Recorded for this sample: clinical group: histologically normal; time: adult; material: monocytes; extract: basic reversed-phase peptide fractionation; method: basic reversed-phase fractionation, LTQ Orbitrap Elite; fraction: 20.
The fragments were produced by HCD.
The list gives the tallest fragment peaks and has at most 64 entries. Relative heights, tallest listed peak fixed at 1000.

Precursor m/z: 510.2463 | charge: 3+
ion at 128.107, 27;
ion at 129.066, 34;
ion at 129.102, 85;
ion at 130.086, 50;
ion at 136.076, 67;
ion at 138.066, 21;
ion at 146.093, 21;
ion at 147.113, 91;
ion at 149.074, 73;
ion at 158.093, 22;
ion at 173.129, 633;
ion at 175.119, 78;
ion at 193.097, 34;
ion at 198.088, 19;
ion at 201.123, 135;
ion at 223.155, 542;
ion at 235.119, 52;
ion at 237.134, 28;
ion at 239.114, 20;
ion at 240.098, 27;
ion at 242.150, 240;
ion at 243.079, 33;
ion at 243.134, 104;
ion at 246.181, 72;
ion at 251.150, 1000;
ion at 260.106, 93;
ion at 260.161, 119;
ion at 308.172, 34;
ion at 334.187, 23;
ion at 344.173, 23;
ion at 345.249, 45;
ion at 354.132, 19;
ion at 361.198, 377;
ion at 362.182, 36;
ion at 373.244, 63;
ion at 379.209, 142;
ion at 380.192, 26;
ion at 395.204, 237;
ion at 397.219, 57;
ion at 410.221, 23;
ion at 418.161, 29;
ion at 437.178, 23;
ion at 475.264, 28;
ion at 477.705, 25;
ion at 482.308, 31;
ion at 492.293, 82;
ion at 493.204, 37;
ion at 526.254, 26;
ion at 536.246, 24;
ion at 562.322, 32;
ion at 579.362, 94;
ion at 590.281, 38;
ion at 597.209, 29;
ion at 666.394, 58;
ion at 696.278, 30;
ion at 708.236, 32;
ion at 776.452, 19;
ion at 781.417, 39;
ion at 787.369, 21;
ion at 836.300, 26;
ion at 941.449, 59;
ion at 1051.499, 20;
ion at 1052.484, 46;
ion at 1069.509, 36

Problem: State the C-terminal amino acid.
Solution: K = lysine.

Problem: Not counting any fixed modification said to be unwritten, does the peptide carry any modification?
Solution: Yes, it is modified: carbamidomethylation on C6.

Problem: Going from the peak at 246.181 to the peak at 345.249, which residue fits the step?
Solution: Gap 99.068: valine (V), residue mass 99.068.

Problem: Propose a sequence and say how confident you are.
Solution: SIMQQC(cam)DSPHVVK
Assignment confidence: 99%
Other candidates: n/a

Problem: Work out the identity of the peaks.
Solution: [(129.10, "y1-H2O"), (130.09, "y1-NH3"), (147.11, "y1"), (173.13, "y3++"), (201.12, "b2"), (246.18, "y2"), (334.19, "int. PHV"), (345.25, "y3"), (437.18, "int. DSPH"), (482.31, "y4"), (526.25, "y9-H2O++"), (579.36, "y5"), (590.28, "y10-H2O++"), (666.39, "y6"), (781.42, "y7"), (941.45, "y8"), (1051.50, "y9-H2O"), (1052.48, "y9-NH3"), (1069.51, "y9")]

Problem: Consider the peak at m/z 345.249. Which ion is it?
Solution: m/z 345.249 is due to y3, that is, the last 3 residues (VVK), charge 1+.

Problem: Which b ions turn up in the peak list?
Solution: b2.

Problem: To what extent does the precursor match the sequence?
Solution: -0.2 ppm, based on a calculated m/z of 510.2464.